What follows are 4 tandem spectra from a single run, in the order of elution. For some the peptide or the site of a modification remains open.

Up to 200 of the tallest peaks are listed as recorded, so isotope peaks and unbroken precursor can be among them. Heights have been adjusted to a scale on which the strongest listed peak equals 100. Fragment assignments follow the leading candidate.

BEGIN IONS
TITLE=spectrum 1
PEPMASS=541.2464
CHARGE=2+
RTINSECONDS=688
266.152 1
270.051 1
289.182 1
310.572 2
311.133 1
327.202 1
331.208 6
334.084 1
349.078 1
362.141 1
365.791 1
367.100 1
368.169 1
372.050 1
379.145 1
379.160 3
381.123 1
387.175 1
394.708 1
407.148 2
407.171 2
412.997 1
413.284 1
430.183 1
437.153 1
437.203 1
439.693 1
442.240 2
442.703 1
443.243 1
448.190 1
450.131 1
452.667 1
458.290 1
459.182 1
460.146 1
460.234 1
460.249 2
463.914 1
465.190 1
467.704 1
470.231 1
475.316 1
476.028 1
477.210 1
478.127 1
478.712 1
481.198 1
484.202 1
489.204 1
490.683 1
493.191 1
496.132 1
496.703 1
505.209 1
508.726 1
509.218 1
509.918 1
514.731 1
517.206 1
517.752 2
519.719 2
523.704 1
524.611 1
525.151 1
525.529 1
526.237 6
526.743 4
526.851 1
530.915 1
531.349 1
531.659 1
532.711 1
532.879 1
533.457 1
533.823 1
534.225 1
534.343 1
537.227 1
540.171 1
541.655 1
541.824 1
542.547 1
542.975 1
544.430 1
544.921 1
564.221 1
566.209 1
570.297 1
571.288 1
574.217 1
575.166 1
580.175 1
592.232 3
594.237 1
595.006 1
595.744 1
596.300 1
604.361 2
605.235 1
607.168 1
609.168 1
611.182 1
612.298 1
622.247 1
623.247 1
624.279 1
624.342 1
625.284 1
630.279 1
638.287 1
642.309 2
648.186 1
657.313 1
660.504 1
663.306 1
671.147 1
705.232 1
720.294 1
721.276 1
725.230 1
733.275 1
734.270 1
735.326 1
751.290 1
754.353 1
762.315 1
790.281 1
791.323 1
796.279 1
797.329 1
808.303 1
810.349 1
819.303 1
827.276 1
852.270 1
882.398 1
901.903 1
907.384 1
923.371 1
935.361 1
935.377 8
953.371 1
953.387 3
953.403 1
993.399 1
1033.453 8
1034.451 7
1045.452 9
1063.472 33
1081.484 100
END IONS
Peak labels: b3-H2O (266.15), y3 (331.21), b4 (437.15), y4-H2O (442.24), y4-H2O 13C (443.24), y8++ (448.19), y4 (460.25), y5-H2O (570.30), y5-NH3 (571.29), b6 (622.25), b7-H2O (733.28), b7-NH3 (734.27), b7 (751.29), b8-H2O (790.28), b8 (808.30), b9 (907.38), precursor (1081.48)
ID: VSPEGQEGVR with an aluminium ion in place of three protons (+23.958 Da) (unlocalised) (40%)

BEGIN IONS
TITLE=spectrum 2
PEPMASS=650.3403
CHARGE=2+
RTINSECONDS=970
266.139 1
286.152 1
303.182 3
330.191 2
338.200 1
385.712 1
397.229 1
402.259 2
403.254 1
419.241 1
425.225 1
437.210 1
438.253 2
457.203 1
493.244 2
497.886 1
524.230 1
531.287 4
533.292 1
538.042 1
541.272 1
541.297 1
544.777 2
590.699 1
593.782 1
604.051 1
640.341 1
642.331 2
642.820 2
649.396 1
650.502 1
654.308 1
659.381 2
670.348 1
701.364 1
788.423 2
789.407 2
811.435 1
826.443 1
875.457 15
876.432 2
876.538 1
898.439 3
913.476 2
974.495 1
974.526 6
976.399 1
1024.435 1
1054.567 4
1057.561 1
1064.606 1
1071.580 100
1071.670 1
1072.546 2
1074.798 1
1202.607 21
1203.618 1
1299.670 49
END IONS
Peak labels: y2-NH3 (286.15), y2 (303.18), y5++ (330.19), y6-H2O++ (385.71), a4 (397.23), b4 (425.23), y4 (531.29), internal PVSEK (541.30), y5 (659.38), y6 (788.42), y7 (875.46), b8 (898.44), y8 (974.53), y9-NH3 (1054.57), y9 (1071.58), y10 (1202.61), y10 13C (1203.62), precursor (1299.67)
ID: PMPVSEKEVQR (99%)
Molecular formula: C55H94N16O18S
Share of listed intensity explained: 83%
Protein: Transcription termination/antitermination protein NusG (nusG, A0A0H3CCY8)
Protein's organism: Caulobacter vibrioides

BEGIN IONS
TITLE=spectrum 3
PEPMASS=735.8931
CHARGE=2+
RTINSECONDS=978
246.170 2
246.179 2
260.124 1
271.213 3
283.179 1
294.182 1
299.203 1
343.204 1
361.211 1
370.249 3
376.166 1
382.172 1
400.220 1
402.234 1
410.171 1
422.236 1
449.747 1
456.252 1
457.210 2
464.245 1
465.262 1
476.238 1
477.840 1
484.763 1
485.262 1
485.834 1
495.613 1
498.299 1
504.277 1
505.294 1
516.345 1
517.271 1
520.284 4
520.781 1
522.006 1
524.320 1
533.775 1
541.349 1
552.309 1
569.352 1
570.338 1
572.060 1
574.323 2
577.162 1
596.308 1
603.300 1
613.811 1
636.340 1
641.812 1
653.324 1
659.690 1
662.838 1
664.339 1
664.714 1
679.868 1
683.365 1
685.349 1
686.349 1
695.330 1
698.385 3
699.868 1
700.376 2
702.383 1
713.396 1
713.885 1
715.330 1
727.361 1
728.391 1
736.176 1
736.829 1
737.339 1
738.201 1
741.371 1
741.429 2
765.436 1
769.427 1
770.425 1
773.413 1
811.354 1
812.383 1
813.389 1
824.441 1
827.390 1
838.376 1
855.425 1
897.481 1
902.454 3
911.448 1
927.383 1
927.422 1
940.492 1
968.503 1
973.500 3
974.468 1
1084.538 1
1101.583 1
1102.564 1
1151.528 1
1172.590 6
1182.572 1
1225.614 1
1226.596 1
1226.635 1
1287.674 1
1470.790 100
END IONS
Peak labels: y2 (246.18), a2 (271.21), b2 (299.20), y3-H2O (343.20), y3 (361.21), b3 (370.25), b9++ (484.76), b4 (498.30), b10++ (520.28), b10++ 13C (520.78), a5 (541.35), b5-NH3 (552.31), b5 (569.35), y6 (574.32), b13++ (662.84), y7-NH3 (685.35), y7-NH3 13C (686.35), b6 (698.39), y7 (702.38), a7 (741.43), b7 (769.43), y8 (773.41), b8 (897.48), y9 (902.45), b9 (968.50), y10 (973.50), y11-NH3 (1084.54), y12 (1172.59), b12 (1225.61), precursor (1470.79)
ID: K(+57.02)IAQAEAQAAADVK (35%)

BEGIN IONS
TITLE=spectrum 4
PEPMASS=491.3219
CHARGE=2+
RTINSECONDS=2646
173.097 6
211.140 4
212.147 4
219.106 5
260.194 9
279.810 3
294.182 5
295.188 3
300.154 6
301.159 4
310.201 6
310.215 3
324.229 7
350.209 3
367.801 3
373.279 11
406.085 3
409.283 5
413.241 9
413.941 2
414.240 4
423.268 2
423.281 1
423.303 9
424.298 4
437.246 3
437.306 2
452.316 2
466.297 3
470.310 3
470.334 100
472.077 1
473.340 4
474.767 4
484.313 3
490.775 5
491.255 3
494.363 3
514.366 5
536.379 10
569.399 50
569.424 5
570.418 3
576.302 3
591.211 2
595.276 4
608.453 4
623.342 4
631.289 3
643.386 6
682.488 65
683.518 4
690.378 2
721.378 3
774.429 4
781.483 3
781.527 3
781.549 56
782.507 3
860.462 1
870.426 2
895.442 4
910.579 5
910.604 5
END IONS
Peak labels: y2 (260.19), b3 (300.15), internal PLL (324.23), y3 (373.28), internal VLVP (409.28), b4 (413.24), b4 13C (414.24), y4 (470.33), y5 (569.40), y6 (682.49), y7 (781.55), y8 (910.60)
ID: AEVLVPLLK (99%)
Molecular formula: C47H84N10O12
Share of listed intensity explained: 63%
Protein: TonB-dependent receptor (CCNA_02910, A0A0H3CBS1)
Protein's organism: Caulobacter vibrioides

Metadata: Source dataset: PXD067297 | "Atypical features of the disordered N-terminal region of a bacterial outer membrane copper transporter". Material from Caulobacter vibrioides NA1000 was analysed. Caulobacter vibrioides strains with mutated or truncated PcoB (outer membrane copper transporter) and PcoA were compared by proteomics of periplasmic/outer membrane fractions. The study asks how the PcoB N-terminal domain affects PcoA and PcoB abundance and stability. Recorded for this sample: strain: NA1000; medium: PYE. Proteolysis: trypsin. Measured on timsTOF Pro.